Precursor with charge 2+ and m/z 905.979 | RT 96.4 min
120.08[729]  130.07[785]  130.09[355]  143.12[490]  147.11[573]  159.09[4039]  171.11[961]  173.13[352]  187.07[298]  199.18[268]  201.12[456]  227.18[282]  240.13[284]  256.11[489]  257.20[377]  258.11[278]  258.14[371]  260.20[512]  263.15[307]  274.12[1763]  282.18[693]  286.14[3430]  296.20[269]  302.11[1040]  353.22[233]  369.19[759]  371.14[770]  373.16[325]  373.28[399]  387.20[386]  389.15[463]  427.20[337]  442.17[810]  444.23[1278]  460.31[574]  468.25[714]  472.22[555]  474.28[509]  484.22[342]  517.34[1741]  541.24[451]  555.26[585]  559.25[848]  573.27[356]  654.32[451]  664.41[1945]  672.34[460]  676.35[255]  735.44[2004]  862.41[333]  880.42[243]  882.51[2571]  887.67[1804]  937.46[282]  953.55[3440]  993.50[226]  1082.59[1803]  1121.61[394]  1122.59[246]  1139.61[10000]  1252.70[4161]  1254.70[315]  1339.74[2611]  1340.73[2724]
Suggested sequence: VADWSLGEAFAFGSLLK
Certainty: 90%
PTMs: none
Share of listed intensity explained: 85%
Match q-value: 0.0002
Neutral mass: 1809.943 Da
Stretches of unproven order: V1-A2
Explained peaks: F immonium at 120.08; y1-17 at 130.09; a2 at 143.12; y1 at 147.11; W immonium at 159.09; b2 at 171.11; int. SL-28 at 173.13; int. AD at 187.07; int. LL-28 at 199.18; int. SL at 201.12; int. LL at 227.18; int. WS-18 at 256.11; int. GEA at 258.11; a3 at 258.14; y2 at 260.20; int. WS at 274.12; b3 at 286.14; int. DW at 302.11; int. WSL-18 at 369.19; int. DWS-18 at 371.14; y3 at 373.28; int. WSL at 387.20; int. DWS at 389.15; a4 at 444.23; y4 at 460.31; b4 at 472.22; y5 at 517.34; b5-18 at 541.24; b5 at 559.25; b6-18 at 654.32; y6 at 664.41; b6 at 672.34; y7 at 735.44; y8 at 882.51; y9 at 953.55; y10 at 1082.59; y11-18 at 1121.61; y11-17 at 1122.59; y11 at 1139.61; y12 at 1252.70; y13 at 1339.74; y13 13C at 1340.73

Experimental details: Organism of origin: Drosophila melanogaster. Sperm in LDS buffer with reducing agent, 1D SDS-PAGE, in-gel trypsin digestion; nano C18 EASY-spray column, 120 min acetonitrile gradient; Q Exactive, data-dependent Top 20 MS/MS. Experimental condition: strain: w1118; material: sperm from seminal vesicles; time: 7 days old; medium: cornmeal medium. Peptides were produced with trypsin as the protease. Instrument = Q Exactive.